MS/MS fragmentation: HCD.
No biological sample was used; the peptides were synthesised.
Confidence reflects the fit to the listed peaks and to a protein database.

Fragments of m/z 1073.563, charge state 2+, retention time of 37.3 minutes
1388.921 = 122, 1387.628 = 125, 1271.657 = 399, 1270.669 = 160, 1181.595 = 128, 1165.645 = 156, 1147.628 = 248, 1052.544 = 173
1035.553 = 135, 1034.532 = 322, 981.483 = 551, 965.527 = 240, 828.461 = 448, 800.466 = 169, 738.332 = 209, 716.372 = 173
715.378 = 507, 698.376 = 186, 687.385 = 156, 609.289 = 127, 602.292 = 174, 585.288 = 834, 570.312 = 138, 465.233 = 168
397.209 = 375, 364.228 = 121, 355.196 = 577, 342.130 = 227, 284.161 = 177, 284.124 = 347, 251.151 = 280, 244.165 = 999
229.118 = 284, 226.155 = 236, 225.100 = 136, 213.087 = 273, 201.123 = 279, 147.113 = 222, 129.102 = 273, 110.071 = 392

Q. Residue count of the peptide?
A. A total of 19 residues.

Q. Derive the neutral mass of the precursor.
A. 2145.111 Da, found by subtracting 1.00728 from the m/z and multiplying the difference by 2.

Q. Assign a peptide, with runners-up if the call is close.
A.
- ISTYLHLHSIPGELPDEPK [firm, 99%]

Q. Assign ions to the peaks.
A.
  244.17 y2
  585.29 y5
  355.20 y3-H2O
  981.48 y9
  715.38 b6
  828.46 b7
  110.07 immonium H
  397.21 int. IPGE
  284.12 int. PGE
  1034.53 b9-H2O
  251.15 int. LH
  201.12 b2
  129.10 y1-H2O
  213.09 int. PD
  1147.63 b10-H2O
  965.53 b8
  226.16 y2-H2O
  342.13 int. PDE
  147.11 y1
  698.38 y6
  284.16 b3-H2O
  1052.54 b9
  716.37 y13++
  800.47 a7
  465.23 b4
  1165.65 b10
  687.39 a6
  225.10 int. HS
  1181.60 y11
  609.29 int. PGELPD

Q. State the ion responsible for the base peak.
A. The identity of the m/z 244.165 peak is y2: the last 2 residues (PK), charge 1+.

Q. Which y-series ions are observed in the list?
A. y1, y2, y5, y6, y9, y11 and y13.

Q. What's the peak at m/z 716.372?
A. The annotation at m/z 716.372 is y13++, which stands for the last 13 residues (LHSIPGELPDEPK), charge 2+.

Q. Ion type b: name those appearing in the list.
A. b2, b4, b6, b7, b8, b9 and b10.